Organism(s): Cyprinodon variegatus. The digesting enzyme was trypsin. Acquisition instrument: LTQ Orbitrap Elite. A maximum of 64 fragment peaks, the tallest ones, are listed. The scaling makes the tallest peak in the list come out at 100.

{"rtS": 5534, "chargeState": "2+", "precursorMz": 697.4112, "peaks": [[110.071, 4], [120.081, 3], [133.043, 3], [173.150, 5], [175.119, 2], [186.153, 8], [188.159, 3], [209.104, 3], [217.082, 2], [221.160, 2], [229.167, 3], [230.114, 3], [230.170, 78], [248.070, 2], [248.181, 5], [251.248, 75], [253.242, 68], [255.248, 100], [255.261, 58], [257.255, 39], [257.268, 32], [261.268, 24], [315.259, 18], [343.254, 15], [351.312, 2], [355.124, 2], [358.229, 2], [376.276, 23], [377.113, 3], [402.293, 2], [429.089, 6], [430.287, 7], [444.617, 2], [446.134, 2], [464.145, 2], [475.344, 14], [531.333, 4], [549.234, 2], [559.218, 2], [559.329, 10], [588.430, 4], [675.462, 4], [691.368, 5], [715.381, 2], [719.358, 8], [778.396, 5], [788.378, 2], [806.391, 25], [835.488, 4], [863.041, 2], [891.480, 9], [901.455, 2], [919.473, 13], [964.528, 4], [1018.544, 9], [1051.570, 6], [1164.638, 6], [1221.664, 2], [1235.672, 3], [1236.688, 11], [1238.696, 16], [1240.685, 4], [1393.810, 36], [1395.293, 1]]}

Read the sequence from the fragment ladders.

Precursor m/z 697.4112, charge 2+, neutral mass 1392.808 Da.

Stepping through the y ions from the C-terminus, beginning from water plus a proton (19.018):
y1 376.276: +357.258 = K(+229.16)
y2 475.344: +99.068 = V
y3 588.430: +113.086 = L/I
y4 675.462: +87.032 = S
y5 835.488: +160.026 = C(+57.02)
y6 964.528: +129.040 = E
y7 1051.570: +87.042 = S
From the last y ion to the whole peptide (MH+): 342.25 = L/I with the terminal +229.16

Take a proton (1.007) as the start and read the b series from the N-terminus:
b1 343.254: +342.247 = L/I with the terminal +229.16
b2 430.287: +87.033 = S
b3 559.329: +129.042 = E
b4 719.358: +160.029 = C(+57.02)
b5 806.391: +87.033 = S
b6 919.473: +113.082 = L/I
b7 1018.544: +99.071 = V
Delta mass, final b ion to full peptide (MH+ minus water): 357.26 = K(+229.16)

Matched peptide: [TMT6plex]-ISEC[Carbamidomethyl]SIVK[TMT6plex]. Calculated mass: 1392.805 Da. These steps cannot tell L from I.

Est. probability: 99%
Explained peaks: 376.276 is y1, 475.344 is y2, 588.430 is y3, 675.462 is y4, 835.488 is y5, 964.528 is y6, 1051.570 is y7, 343.254 is b1, 430.287 is b2, 559.329 is b3, 719.358 is b4, 806.391 is b5, 919.473 is b6, 1018.544 is b7, 788.378 is b5-18, 315.259 is a1, 402.293 is a2, 531.333 is a3, 691.368 is a4, 778.396 is a5, 891.480 is a6, 1393.810 is precursor, 377.113 is SEC[Carbamidomethyl] internal, 464.145 is SEC[Carbamidomethyl]S internal, 133.043 is imm C(cam), 230.170 is intact tag